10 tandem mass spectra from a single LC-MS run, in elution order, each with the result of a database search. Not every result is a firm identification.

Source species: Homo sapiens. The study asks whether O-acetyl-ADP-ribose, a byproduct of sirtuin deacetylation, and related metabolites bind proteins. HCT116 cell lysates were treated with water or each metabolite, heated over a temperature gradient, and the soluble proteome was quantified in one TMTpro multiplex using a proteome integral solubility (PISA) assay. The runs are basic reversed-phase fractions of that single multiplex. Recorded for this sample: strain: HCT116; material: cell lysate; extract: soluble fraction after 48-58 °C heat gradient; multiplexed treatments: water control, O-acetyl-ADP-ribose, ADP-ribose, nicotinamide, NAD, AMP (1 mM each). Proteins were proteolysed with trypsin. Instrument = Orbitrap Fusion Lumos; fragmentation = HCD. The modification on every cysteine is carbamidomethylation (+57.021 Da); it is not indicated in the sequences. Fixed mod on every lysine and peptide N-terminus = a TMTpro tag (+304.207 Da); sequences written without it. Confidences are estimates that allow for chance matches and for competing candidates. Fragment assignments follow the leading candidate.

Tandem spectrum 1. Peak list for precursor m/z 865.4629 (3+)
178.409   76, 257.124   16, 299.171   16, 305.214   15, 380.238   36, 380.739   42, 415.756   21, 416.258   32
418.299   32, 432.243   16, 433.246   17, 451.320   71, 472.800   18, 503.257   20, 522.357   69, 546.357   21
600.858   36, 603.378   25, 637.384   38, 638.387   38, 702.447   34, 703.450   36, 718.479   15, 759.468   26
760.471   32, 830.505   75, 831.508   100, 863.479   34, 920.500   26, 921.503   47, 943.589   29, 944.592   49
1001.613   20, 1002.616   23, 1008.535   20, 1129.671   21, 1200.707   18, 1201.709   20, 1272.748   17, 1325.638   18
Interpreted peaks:
mz,ion
451.320,y1 +K
522.357,y2 +A
637.384,y3 +D
863.479,y5 +PE
432.243,y5^2
920.500,y6 +G
418.299,b1 +L
546.357,b2 +Q
603.378,b3 +G
702.447,b4 +V
759.468,b5 +G
830.505,b6 +A
943.589,b7 +L
257.124,int. GQA
299.171,int. LGQ
305.214,whole tag
638.387,y3 iso1
703.450,b4 iso1
760.471,b5 iso1
831.508,b6 iso1
921.503,y6 iso1
944.592,b7 iso1
Candidate peptides:
* LQGVGALGQAASDNSGPEDAK via the M+1 peak 0.90
* LQGVGALGQ(+0.98)AASDNSGPEDAK 0.05
Explained intensity: 64%; Cleavages seen: 12 of 20; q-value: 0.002

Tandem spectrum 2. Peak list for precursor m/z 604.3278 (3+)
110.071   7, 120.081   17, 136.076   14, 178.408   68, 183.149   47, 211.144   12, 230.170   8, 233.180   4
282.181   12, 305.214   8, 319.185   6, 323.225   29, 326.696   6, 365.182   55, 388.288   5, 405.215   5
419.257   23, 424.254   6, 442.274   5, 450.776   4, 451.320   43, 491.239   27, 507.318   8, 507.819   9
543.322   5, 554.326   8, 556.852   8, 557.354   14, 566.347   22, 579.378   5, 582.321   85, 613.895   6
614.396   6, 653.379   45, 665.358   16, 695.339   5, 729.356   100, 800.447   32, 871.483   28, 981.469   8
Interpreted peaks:
mz,ion
451.320,y1 +K
566.347,y2 +D
653.379,y3 +S
800.447,y4 +F
871.483,y5 +A
419.257,b1 +N
582.321,b2 +Y
729.356,b3 +M(+15.99)
665.358,b3-CH4SO
554.326,a2
183.149,int. PL-CO
211.144,int. PL
282.181,int. PLA
120.081,immonium F
136.076,immonium Y
305.214,whole tag
Candidate peptides:
* NYM(+15.99)PLAFSDK via the M+1 peak 0.99
Explained intensity: 62%; Cleavages seen: 8 of 9; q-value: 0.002; Protein match: Dynactin subunit 4 (DCTN4, Q9UJW0); Position in protein: 172-181

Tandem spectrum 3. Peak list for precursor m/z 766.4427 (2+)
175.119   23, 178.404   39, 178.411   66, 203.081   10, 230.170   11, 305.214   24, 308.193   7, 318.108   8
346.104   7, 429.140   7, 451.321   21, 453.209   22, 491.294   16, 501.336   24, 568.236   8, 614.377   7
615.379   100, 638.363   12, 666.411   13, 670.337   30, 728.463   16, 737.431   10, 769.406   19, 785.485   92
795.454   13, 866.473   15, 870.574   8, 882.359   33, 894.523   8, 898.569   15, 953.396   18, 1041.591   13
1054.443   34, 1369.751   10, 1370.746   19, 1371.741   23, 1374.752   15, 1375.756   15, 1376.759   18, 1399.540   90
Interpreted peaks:
mz,ion
451.321,y1 +K
666.411,y3 +SQ
795.454,y4 +E
894.523,y5 +V
1041.591,y6 +F
491.294,b1 +W
638.363,b2 +F
737.431,b3 +V
866.473,b4 +E
305.214,whole tag
Candidate peptides:
* WFVESQK 0.80

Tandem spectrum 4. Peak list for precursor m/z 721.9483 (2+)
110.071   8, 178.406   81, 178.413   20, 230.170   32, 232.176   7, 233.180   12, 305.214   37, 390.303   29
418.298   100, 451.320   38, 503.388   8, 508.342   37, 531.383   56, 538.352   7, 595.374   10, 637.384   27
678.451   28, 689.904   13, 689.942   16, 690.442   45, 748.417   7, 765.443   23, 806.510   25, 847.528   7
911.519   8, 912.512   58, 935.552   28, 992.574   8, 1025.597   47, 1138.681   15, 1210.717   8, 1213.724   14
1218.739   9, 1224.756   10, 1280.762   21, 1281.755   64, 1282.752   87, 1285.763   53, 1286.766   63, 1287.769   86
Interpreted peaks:
mz,ion
451.320,y1 +K
508.342,y2 +G
637.384,y3 +E
765.443,y4 +Q
912.512,y5 +F
1025.597,y6 +I
418.298,b1 +L
531.383,b2 +I
678.451,b3 +F
806.510,b4 +Q
935.552,b5 +E
992.574,b6 +G
748.417,y4-NH3
390.303,a1
503.388,a2
305.214,whole tag
Candidate peptides:
* LIFQEGK 0.99
Explained intensity: 44%; Cleavages seen: 6 of 6; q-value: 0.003; Protein match: Lipopolysaccharide-responsive and beige-like anchor protein (LRBA, P50851); Position in protein: 1154-1160

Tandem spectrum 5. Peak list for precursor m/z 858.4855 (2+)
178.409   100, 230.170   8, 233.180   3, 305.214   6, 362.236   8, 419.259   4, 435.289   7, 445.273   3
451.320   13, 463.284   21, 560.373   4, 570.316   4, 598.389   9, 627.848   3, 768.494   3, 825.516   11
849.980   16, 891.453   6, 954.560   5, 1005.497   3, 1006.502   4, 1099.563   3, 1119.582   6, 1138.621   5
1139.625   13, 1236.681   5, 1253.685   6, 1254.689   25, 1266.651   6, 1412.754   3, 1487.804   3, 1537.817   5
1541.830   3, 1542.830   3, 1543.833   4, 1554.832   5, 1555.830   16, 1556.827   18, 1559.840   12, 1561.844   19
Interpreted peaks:
mz,ion
451.320,y1 +K
598.389,y2 +F
768.494,y4 +GL
825.516,y5 +G
954.560,y6 +E
1253.685,y8 +PW(+15.99)
362.236,b1 +G
463.284,b2 +T
891.453,b5 +PW(+15.99)E
1005.497,b7 +GG
1138.621,y7-H2O
445.273,b2-H2O
435.289,a2
305.214,whole tag
1006.502,b7 iso1
Candidate peptides:
* GTPW(+15.99)EGGLFK 0.70

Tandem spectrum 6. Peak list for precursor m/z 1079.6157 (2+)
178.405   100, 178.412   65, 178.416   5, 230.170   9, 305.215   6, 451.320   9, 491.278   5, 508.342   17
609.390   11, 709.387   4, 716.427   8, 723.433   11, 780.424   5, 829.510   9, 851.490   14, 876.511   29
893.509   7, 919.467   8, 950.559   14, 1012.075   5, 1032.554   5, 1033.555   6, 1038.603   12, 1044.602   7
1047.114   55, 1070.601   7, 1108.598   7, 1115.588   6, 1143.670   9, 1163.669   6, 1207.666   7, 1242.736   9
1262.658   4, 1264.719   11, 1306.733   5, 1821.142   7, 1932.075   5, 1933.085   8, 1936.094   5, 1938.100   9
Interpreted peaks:
mz,ion
451.320,y1 +K
508.342,y2 +G
609.390,y3 +T
723.433,y4 +N
851.490,y5 +Q
950.559,y6 +V
1163.669,y8 +NV
1264.719,y9 +T
709.387,b4
780.424,b5 +A
893.509,b6 +I
1108.598,b8 +TN
1207.666,b9 +V
1306.733,b10 +V
716.427,b5-CH4SO
829.510,b6-CH4SO
1044.602,b8-CH4SO
1143.670,b9-CH4SO
1242.736,b10-CH4SO
1047.114,parent-CH4SO^2
1070.601,parent-NH3^2
305.215,whole tag
Candidate peptides:
* GM(+15.99)LSAITNVVQNTGK via the M+1 peak 0.99
Explained intensity: 45%; Cleavages seen: 11 of 14; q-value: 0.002; Protein match: Protein NOXP20 (FAM114A1, Q8IWE2); Position in protein: 207-221

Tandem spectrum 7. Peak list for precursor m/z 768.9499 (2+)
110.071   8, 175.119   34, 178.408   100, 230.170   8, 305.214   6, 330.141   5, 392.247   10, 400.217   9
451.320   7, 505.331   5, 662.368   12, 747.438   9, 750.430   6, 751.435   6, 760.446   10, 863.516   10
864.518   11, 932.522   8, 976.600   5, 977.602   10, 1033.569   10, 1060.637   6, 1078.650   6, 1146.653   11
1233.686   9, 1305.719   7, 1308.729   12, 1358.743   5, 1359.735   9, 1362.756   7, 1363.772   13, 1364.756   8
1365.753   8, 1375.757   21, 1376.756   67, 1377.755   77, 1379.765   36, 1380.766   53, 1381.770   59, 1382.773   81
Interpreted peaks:
mz,ion
175.119,y1 +R
392.247,b1 +S
505.331,b2 +L
750.430,b5 +TSG
863.516,b6 +L
976.600,b7 +L
330.141,y3-NH3
305.214,whole tag
Candidate peptides:
* SLTSGLLTIGDR 0.90
Explained intensity: 10%; Cleavages seen: 6 of 11; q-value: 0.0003; Protein match: ATP-citrate synthase (ACLY, P53396); Position in protein: 923-934

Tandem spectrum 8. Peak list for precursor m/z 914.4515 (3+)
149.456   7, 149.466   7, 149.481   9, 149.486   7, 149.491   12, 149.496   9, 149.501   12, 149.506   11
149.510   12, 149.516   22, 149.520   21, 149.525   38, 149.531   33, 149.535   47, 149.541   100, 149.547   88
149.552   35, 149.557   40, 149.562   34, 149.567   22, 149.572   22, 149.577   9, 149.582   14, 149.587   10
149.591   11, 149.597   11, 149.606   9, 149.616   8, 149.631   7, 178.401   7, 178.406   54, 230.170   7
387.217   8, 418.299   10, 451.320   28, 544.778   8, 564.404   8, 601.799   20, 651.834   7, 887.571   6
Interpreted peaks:
mz,ion
451.320,y1 +K
564.404,y2 +I
418.299,b1 +I
387.217,b3^2 +HW(+31.99)
544.778,b5^2 +WE
601.799,b6^2 +N
Candidate peptides:
* IHW(+31.99)WENVYGFDM(+15.99)SCIK 0.35
* IHWW(+31.99)ENVYGFDM(+15.99)SCIK 0.05

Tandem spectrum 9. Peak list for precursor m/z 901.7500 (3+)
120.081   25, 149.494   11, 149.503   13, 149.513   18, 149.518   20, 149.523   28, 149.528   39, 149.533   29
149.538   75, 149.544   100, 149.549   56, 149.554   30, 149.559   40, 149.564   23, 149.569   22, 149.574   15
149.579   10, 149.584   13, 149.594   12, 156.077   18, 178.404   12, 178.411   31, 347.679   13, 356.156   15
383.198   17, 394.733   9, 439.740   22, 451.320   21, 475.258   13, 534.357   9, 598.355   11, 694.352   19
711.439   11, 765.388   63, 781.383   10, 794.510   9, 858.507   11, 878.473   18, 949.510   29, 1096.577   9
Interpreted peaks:
mz,ion
156.077,y1 +H
356.156,y3 +AE
694.352,b4
765.388,b5 +A
878.473,b6 +L
949.510,b7 +A
1096.577,b8 +F
120.081,immonium F
Candidate peptides:
* SMNGALAFVDTSDCTVM(+15.99)NIAEH 0.90
Explained intensity: 21%; Cleavages seen: 7 of 21; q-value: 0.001; Protein match: Eukaryotic translation initiation factor 3 subunit B (EIF3B, P55884); Position in protein: 630-651

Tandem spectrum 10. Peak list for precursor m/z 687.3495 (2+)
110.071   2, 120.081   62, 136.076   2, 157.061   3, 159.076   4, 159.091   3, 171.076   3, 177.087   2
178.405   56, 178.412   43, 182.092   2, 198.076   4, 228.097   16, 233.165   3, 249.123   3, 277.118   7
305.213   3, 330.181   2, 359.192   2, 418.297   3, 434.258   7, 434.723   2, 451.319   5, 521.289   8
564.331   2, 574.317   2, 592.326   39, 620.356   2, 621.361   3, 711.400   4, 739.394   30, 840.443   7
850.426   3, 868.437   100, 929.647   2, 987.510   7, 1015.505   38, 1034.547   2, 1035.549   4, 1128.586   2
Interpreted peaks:
mz,ion
177.087,y2 +SA
359.192,y4 +LS(-18.01)
434.258,b1 +E
521.289,b2 +S
592.326,b3 +A
739.394,b4 +F
868.437,b5 +E
1015.505,b6 +F
1128.586,b7 +L
159.076,y2-H2O
228.097,y3-H2O
574.317,b3-H2O
850.426,b5-H2O
564.331,a3
711.400,a4
840.443,a5
987.510,a6
157.061,int. S(-18.01)S
249.123,int. FE-CO
277.118,int. FE
330.181,int. FLS(-18.01)
120.081,immonium F
305.213,whole tag
Candidate peptides:
* ESAFEFLS(-18.01)SA 0.55
* ESAFEFLSS(-18.01)A 0.30
Protein match: Malate dehydrogenase, cytoplasmic (MDH1, P40925); Position in protein: 325-334